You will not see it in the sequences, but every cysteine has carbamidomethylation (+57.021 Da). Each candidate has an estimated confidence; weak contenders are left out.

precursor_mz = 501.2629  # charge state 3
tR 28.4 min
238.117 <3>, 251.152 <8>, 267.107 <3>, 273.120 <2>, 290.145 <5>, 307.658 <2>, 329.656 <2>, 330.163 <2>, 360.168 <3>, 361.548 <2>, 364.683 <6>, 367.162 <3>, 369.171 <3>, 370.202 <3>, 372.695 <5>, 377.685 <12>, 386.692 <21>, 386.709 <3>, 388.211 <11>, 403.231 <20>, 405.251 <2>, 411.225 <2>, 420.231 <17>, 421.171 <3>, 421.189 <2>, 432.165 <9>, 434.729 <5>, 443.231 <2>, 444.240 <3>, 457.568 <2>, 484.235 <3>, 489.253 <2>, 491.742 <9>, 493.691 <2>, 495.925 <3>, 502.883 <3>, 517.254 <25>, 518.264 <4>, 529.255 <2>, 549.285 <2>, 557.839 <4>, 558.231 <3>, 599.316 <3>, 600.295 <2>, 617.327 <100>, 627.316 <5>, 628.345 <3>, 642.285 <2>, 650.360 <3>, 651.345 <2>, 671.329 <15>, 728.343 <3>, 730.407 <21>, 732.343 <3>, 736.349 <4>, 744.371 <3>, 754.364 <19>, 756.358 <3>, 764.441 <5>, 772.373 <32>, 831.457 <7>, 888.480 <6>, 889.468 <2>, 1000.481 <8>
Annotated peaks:
- y2, 290.145
- y3, 403.231
- y5, 617.327
- y6, 730.407
- y7, 831.457
- y8, 888.480
- b2, 251.152
- b3, 388.211
- b4, 517.254
- b5²⁺, 307.658
- b6, 671.329
- b7, 772.373
- b7²⁺, 386.692
- b8²⁺, 443.231
- b9, 1000.481
- y2-NH3, 273.120
- y5-H2O, 599.316
- y5-NH3, 600.295
- y10-NH3²⁺, 549.285
- b3-H2O, 370.202
- b7-H2O, 754.364
- b7-H2O²⁺, 377.685
- b9-H2O²⁺, 491.742
Suggested sequence: LHHEPGTLDVIDR (very high, 99%)
Modified residues: none; Elemental formula: C65H104N20O21; Mass error: -1.1 ppm; Matched intensity: 70%; Backbone bonds with an ion: 10 of 12; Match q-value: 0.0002; Neutral mass: 1500.767 Da; Order not fixed by the main ion series: L1-H2, D12-R13

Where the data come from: This one is from Adineta vaga. Sample conditions: material: whole animal soluble protein extract. Proteolytic enzyme: trypsin. Instrument | timsTOF Pro.